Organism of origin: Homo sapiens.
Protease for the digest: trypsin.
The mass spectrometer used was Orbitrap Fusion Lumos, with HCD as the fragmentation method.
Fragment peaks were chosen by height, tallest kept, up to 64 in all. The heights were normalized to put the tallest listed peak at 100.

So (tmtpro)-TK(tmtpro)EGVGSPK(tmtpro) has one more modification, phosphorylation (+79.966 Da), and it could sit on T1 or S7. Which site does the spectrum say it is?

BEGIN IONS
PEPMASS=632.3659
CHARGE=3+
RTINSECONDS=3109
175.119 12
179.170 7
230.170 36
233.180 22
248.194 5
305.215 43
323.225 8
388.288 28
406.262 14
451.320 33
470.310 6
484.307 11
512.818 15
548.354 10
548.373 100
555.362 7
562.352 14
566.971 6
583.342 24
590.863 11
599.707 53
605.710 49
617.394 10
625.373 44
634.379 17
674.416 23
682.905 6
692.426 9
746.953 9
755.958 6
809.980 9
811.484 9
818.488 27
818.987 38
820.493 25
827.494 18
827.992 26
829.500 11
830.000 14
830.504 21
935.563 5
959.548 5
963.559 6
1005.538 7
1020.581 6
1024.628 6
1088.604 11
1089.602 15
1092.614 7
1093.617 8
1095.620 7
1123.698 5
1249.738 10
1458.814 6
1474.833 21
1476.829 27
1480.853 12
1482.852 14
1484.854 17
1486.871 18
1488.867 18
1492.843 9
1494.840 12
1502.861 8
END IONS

S7 fits b1+ at 406.262, b4++ at 512.818 and b5++ at 562.352; the alternative, T1, fails to. S7 bears the modification, and the peptide is (tmtpro)-TK(tmtpro)EGVGS(ph)PK(tmtpro).

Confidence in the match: almost certain, 99%
Interpreted peaks: y2+ 548.373 | p-H3PO4+++ 599.707 | b7-H3PO4++ 625.373 | intact tag 305.215 | y1+ 451.320 | y4-H3PO4+ 674.416 | y6-H3PO4+ 830.504 | b4++ 512.818 | b1+ 406.262 | b5++ 562.352 | b6++ 590.863 | b3++ 484.307 | b7-H3PO4+ 1249.738 | y3-H3PO4+ 617.394 | b4+ 1024.628 | y7-H3PO4+ 959.548 | b5+ 1123.698